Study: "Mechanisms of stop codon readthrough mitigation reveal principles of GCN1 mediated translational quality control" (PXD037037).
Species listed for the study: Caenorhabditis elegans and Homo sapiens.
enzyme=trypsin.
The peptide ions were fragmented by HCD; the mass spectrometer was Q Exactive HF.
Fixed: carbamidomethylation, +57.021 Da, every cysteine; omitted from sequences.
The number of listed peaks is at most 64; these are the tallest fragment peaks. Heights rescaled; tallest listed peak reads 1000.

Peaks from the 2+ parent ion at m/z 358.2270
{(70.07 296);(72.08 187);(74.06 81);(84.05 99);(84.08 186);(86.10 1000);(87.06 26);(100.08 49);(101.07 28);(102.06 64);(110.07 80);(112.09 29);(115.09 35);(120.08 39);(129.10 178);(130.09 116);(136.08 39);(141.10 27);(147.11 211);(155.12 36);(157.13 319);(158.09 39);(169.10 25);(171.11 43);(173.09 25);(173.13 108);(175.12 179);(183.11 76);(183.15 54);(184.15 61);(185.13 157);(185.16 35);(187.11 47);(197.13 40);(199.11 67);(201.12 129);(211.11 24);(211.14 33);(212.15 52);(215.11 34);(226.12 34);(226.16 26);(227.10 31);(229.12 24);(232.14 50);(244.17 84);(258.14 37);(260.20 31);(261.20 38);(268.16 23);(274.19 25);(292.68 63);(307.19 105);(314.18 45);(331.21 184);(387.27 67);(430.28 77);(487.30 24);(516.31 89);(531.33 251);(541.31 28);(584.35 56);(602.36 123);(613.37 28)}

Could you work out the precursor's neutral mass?
714.439 Da. Working: subtract the proton mass 1.00728 from the m/z, then multiply by 2.

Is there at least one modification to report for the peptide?
No, there is none to report.

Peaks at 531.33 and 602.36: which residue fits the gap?
Delta = 71.03; match: alanine (A) (residue mass 71.04).

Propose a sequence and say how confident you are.
LATVVGR, probability 0.99

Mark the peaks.
imm. V = 72.08 | imm. T = 74.06 | imm. L/I = 86.10 | imm. R-NH3 = 112.09 | a2 = 157.13 | y1-NH3 = 158.09 | int(AT) = 173.09 | int(TV-CO) = 173.13 | y1 = 175.12 | int(TV-H2O) = 183.11 | b2 = 185.13 | int(TV) = 201.12 | y2-NH3 = 215.11 | y2 = 232.14 | b3-H2O = 268.16 | y6-H2O++ = 292.68 | y3-NH3 = 314.18 | y3 = 331.21 | y4 = 430.28 | y5 = 531.33 | y6-H2O = 584.35 | y6 = 602.36

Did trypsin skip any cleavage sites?
Zero missed sites.

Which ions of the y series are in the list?
y1, y2, y3, y4, y5 and y6.

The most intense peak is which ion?
The signal at m/z 86.10 corresponds to imm. L/I, namely the immonium ion of leucine or isoleucine.

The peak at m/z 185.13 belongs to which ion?
The m/z 185.13 peak is b2, meaning the first 2 residues (LA), charge 1+.